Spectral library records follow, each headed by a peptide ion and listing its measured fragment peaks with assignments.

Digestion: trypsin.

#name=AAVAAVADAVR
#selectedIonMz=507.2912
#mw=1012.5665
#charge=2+
                m/z (Th)    RelativeIntensity (%)                      ion
                 110.071                      2.5
                 112.087                      1.0               imm(R-NH3)
                 115.086                     14.3                     a(2)
                 116.070                      1.0
                 120.080                      1.8
                 129.102                      1.9
                 136.075                      2.2
                 143.081                     25.4                     b(2)
                 143.117                     16.8           AV-CO internal
                 157.133                      1.3
                 158.092                      1.7                 y(1)-NH3
                 169.096                      3.6
                 169.133                      1.3
                 171.112                     19.4              AV internal
                 173.128                      1.1
                 175.118                     15.6                     y(1)
                 197.128                     22.0
                 199.180                      6.4
                 214.118                      7.6
                 214.154                      1.3                     a(3)
                 221.471                      1.3
                 227.174                      1.9
                 242.149                     53.5                     b(3)
                 257.159                      5.0                 y(2)-NH3
                 258.107                      2.2             ADA internal
                 268.164                      5.7
                 270.144                      2.4
                 274.186                      2.0                     y(2)
                 285.154                     13.2
                 285.191                      6.6                     a(4)
                 286.139                      1.5             VAD internal
                 296.195                      1.1
                 313.185                     21.0                     b(4)
                 313.221                      2.4
                 315.680                      2.8                 y(6)(2+)
                 328.197                      1.9                 y(3)-NH3
                 329.180                      1.3
                 339.201                      5.3
                 341.180                      1.1
                 341.217                      1.1            VAAV internal
                 345.223                     29.4                     y(3)
                 356.228                      5.3                     a(5)
                 357.175                      3.8            AVAD internal
                 367.232                      2.2
                 384.222                     14.3                     b(5)
                 412.253                      2.1
                 428.212                      2.5
                 438.268                      1.4
                 443.223                      2.5                 y(4)-NH3
                 460.249                     13.4                     y(4)
                 483.289                      1.4                     b(6)
                 499.250                      2.0
                 514.259                      1.4                 y(5)-NH3
                 527.281                      1.3
                 531.286                     50.1                     y(5)
                 613.326                      1.1                 y(6)-NH3
                 630.354                     57.8                     y(6)
                 687.375                      3.0
                 701.391                     82.6                     y(7)
                 772.428                    100.0                     y(8)
                 788.423                     10.3
                 871.496                     15.2                     y(9)
                 942.533                      1.0                    y(10)
$$$$
Chance of being right: 99%